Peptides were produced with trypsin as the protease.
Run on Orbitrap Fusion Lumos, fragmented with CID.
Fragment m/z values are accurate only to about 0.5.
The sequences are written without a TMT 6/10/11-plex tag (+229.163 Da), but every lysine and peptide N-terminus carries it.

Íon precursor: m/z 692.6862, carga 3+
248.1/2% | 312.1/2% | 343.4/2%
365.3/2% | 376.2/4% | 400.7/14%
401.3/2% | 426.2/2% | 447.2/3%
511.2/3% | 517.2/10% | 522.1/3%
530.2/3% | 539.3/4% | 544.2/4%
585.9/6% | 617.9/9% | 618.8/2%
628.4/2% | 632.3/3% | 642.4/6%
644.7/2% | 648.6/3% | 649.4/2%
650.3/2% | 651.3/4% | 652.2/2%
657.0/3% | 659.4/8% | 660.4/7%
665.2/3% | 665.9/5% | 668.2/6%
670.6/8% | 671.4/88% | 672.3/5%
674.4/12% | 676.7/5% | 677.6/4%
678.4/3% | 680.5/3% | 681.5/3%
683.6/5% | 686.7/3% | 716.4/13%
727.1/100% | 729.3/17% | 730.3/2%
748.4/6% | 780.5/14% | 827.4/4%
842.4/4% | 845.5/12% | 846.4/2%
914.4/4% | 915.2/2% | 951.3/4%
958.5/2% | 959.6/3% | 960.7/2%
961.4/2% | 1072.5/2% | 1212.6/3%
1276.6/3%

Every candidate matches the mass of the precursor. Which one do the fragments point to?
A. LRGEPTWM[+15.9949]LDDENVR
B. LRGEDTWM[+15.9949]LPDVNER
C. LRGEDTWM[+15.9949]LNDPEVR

LRGEDTWM[+15.9949]LPDVNER, candidate B. Match counts for b and y ions: 6 for A, 13 for B and 10 for C.

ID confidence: almost certain
Assignments:
| m/z | ion |
|---|---|
| 729.3 | y6+ |
| 400.7 | b5++ |
| 780.5 | b11++ or y13-H2O++ |
| 674.4 | b9++ |
| 517.2 | y4+ |
| 617.9 | b8++ |
| 539.3 | b3-NH3+ |
| 842.4 | y7+ |
| 544.2 | b7++ |
| 1276.6 | y10+ |
| 632.3 | y5+ |
| 730.3 | y6+ M+1 |